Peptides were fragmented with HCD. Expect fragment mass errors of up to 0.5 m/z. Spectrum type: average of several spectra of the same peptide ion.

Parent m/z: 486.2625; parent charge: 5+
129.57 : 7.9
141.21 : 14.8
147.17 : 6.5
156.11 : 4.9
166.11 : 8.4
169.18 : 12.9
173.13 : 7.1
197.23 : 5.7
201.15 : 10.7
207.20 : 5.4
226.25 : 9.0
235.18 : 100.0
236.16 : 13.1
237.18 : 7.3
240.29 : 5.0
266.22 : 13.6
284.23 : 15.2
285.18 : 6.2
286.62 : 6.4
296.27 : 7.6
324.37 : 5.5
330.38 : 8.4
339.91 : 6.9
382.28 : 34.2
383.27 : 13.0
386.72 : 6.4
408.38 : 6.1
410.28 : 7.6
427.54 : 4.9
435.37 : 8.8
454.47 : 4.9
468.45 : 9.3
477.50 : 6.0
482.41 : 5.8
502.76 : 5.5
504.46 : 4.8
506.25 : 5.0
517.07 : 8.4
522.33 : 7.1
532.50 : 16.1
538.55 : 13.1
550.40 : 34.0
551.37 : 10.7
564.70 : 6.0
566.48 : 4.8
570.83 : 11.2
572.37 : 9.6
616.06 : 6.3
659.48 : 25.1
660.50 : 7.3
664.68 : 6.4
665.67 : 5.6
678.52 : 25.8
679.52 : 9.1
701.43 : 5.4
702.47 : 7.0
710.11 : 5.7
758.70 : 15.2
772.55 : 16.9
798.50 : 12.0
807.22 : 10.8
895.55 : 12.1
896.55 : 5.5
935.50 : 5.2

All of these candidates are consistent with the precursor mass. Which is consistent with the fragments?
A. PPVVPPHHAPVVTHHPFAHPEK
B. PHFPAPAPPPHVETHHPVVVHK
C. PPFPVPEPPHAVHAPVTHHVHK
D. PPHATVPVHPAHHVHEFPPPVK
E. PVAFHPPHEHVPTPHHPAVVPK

Chosen: B (PHFPAPAPPPHVETHHPVVVHK). For the b and y ions, the match counts are 6 for A, 20 for B, 10 for C, 6 for D and 3 for E.

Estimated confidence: confident, 99%
Fragment matches: 147.17 y1, 207.20 a2, 235.18 b2, 240.29 b4^2, 266.22 y2-H2O, 284.23 y2, 324.37 b6^2, 339.91 y6^2, 382.28 b3, 383.27 y3, 482.41 y4, 522.33 a5, 538.55 y14^3 or b15^3, 550.40 b5, 551.37 b5 isotope, 570.83 y15^3, 678.52 y6, 679.52 y6 isotope, 710.11 y12^2, 758.70 y13^2, 807.22 y14^2 or b15^2